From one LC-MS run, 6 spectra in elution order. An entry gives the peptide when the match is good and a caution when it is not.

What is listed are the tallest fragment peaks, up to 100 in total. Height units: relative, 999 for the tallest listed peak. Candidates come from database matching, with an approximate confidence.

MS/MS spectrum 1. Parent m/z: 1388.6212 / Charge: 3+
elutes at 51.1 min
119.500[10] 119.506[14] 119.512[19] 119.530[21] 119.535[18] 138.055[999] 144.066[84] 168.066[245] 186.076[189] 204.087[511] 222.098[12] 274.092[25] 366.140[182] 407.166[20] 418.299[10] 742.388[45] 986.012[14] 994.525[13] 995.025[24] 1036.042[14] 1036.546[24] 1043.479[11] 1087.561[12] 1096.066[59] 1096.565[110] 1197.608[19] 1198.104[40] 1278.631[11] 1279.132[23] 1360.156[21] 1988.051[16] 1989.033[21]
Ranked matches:
1) [+304.2071]-LANLTQGEDQYYLR, glycosylated (about 2175 Da of glycan, composition uncertain), taking the precursor as the M+1 isotope peak, probability 90%
Ions assigned:
138.055  HexNAc fragment
144.066  HexNAc fragment
168.066  HexNAc-2H2O
186.076  HexNAc-H2O
204.087  HexNAc
366.140  HexHexNAc
418.299  b1
742.388  y5
994.525  Y0^2
995.025  Y0^2 isotope
1043.479  y8
1096.066  Y1^2
1096.565  Y1^2 isotope
1197.608  Y2^2
1198.104  Y2^2 isotope
1278.631  Y3^2
1279.132  Y3^2 isotope
1988.051  Y0

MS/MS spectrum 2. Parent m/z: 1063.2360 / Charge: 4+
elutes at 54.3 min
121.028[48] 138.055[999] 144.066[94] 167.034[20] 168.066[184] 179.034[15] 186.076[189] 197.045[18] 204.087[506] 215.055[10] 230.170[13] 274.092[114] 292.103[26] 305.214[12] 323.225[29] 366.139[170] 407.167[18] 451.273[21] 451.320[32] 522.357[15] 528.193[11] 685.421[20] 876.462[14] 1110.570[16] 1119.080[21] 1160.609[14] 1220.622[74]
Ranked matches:
1) [+304.2071]-VDLEDFENNTAYAK[+304.2071] with an N-glycan of about 2013 Da, composition not settled, probability 90%
Ions assigned:
138.055  HexNAc fragment
144.066  HexNAc fragment
168.066  HexNAc-2H2O
186.076  HexNAc-H2O
204.087  HexNAc
305.214  cleaved tag
366.139  HexHexNAc
451.320  y1
522.357  y2
528.193  Hex2HexNAc
685.421  y3
876.462  b5
1119.080  Y0^2
1220.622  Y1^2

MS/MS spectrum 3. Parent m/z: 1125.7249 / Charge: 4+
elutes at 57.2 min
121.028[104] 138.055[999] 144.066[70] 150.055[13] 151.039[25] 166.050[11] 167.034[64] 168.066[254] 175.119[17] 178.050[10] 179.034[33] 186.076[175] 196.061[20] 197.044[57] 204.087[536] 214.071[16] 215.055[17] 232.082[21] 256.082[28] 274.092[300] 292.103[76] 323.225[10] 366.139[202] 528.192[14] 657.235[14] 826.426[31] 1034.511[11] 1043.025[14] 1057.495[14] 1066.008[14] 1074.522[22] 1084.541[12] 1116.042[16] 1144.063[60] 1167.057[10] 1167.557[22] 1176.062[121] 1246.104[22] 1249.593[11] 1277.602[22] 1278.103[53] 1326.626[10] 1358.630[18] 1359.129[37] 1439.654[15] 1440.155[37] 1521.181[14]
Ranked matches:
1) [+304.2071]-GTFTDC[+57.0215]ALANM[+15.9949]TEQIR, glycosylated (about 2352 Da of glycan, composition uncertain), probability 90%
Ions assigned:
138.055  HexNAc fragment
144.066  HexNAc fragment
168.066  HexNAc-2H2O
175.119  y1
186.076  HexNAc-H2O
204.087  HexNAc
274.092  NeuAc-H2O
292.103  NeuAc
366.139  HexHexNAc
528.192  Hex2HexNAc
657.235  HexHexNAcNeuAc
826.426  b5
1057.495  b7
1074.522  y9-17
1176.062  Y1^2
1277.602  Y2^2
1278.103  Y2^2 isotope
1358.630  Y3^2
1359.129  Y3^2 isotope
1439.654  Y4^2
1440.155  Y4^2 isotope

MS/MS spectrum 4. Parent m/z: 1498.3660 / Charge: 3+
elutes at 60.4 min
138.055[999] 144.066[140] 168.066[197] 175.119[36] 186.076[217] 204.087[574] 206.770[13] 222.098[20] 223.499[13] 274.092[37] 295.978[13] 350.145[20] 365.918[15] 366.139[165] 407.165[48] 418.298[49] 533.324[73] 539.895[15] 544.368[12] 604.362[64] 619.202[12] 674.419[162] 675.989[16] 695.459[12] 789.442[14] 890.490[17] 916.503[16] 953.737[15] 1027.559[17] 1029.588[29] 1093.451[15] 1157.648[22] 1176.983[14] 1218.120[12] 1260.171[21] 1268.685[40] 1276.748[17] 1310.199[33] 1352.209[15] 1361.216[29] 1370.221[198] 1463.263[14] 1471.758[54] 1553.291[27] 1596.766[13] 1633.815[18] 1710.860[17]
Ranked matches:
1) [+304.2071]-LDAPTNLQFVNETDSTVLVR with an N-glycan of about 1956 Da, composition not settled, taking the precursor as the M+1 isotope peak, probability 90%
Ions assigned:
138.055  HexNAc fragment
144.066  HexNAc fragment
168.066  HexNAc-2H2O
175.119  y1
186.076  HexNAc-H2O
204.087  HexNAc
366.139  HexHexNAc
418.298  b1
533.324  b2
604.362  b3
674.419  y6
789.442  y7
890.490  y8
916.503  b6
1029.588  b7
1157.648  b8
1268.685  Y0^2
1370.221  Y1^2
1471.758  Y2^2
1633.815  Y4^2

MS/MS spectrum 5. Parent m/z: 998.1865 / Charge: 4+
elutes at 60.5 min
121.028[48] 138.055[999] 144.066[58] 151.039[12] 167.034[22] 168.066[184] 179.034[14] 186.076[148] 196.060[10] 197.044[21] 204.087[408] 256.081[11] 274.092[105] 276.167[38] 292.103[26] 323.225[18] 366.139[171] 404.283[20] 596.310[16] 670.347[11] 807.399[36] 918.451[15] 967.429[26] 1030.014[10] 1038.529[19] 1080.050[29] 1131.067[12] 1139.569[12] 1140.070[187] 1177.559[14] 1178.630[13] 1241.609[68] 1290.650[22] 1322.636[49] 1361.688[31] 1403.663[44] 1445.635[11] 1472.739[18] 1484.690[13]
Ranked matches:
1) [+304.2071]-VC[+57.0215]QDC[+57.0215]PLLAPLN[+1913.6770]DTR, probability 90%
PTMs: a TMTpro tag on the N-terminus, carbamidomethylation on C2, carbamidomethylation on C5 and an N-glycan of composition HexNAc4Hex5NeuAc1 on N12
Theoretical neutral mass: 3988.7235 Da
Cleavages seen: 7 of 14
Ions assigned:
138.055  HexNAc fragment
144.066  HexNAc fragment
168.066  HexNAc-2H2O
186.076  HexNAc-H2O
204.087  HexNAc
274.092  NeuAc-H2O
276.167  y2
292.103  NeuAc
366.139  HexHexNAc
404.283  b1
807.399  b4
967.429  b5
1038.529  Y0^2
1140.070  Y1^2
1177.559  b7
1241.609  Y2^2
1290.650  b8
1322.636  Y3^2
1361.688  b9
1403.663  Y4^2
1484.690  Y5^2

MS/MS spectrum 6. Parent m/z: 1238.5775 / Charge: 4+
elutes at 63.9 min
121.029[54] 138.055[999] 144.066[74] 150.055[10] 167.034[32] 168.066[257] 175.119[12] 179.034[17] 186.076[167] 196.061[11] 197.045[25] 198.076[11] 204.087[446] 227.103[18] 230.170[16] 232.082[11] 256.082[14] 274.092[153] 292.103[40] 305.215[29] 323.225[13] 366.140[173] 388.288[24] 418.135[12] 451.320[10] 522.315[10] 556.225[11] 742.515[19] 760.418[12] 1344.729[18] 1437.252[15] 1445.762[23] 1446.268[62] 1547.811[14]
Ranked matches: unidentified

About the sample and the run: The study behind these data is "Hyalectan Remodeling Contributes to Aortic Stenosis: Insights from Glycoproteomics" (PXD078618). The sample was obtained from Homo sapiens. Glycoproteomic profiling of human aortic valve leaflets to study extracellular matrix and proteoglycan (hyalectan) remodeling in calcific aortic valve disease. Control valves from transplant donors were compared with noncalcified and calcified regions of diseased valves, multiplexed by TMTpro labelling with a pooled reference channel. Proteins were subjected to digestion with trypsin. Which instrument and fragmentation? Orbitrap Ascend and HCD.